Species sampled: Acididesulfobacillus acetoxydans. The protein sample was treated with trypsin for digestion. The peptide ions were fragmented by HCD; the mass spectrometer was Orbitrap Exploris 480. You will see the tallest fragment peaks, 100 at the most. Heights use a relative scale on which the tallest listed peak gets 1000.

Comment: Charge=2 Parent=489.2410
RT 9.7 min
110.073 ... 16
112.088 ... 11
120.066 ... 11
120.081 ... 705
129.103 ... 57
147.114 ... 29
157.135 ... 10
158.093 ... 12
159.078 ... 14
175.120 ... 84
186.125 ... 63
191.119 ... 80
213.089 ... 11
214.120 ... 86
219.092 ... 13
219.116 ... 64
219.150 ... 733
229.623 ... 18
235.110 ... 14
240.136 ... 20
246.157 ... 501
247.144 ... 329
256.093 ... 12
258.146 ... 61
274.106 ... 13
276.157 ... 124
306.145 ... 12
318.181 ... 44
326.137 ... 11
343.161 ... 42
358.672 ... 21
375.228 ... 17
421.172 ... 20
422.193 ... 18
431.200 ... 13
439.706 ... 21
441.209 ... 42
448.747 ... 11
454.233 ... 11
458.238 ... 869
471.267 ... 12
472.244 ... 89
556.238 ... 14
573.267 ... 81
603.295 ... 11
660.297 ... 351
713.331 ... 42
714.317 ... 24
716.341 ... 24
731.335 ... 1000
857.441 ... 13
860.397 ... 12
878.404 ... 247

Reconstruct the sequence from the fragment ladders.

The neutral mass calculated from the precursor m/z 489.2410 and charge 2+ is 976.467 Da.

y ions read from the C-terminal end; the starting point is water plus a proton (19.018):
y1 175.120: +156.102 = R
y2 246.157: +71.037 = A
y4 458.238: +212.081 = maybe D + P; order not shown
y5 573.267: +115.029 = D
y6 660.297: +87.030 = S
y7 731.335: +71.038 = A
y8 878.404: +147.069 = F
Final y -> MH+: 99.07 = V

b ladder (N-terminus first), start = proton (1.007):
b2 247.144: +246.137 = maybe F + V; order not shown
b3 318.181: +71.037 = A

These steps get as far as VFASD<gap 212.081>AR, leaving the gaps open.

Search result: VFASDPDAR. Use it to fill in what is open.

PD weighs 212.080, for the gap of 212.081.
Calculated mass 976.461 Da; observed 976.467 Da.

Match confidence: very strong
Labelled peaks: y1 = 175.120, y2 = 246.157, y4 = 458.238, y4++ = 229.623, y5 = 573.267, y6 = 660.297, y7 = 731.335, y8 = 878.404, y8++ = 439.706, b2 = 247.144, b3 = 318.181, y1-NH3 = 158.093, y4-NH3 = 441.209, y5-NH3 = 556.238, y7-H2O = 713.331, y8-H2O = 860.397, b7-H2O = 714.317, a2 = 219.150, internal-AS = 159.078, internal-FA-CO = 191.119, internal-DP = 213.089, internal-FA = 219.116, internal-ASD-H2O = 256.093, internal-ASD = 274.106, internal-FAS = 306.145, internal-FASD = 421.172, imm. R-NH3 = 112.088, imm. F = 120.081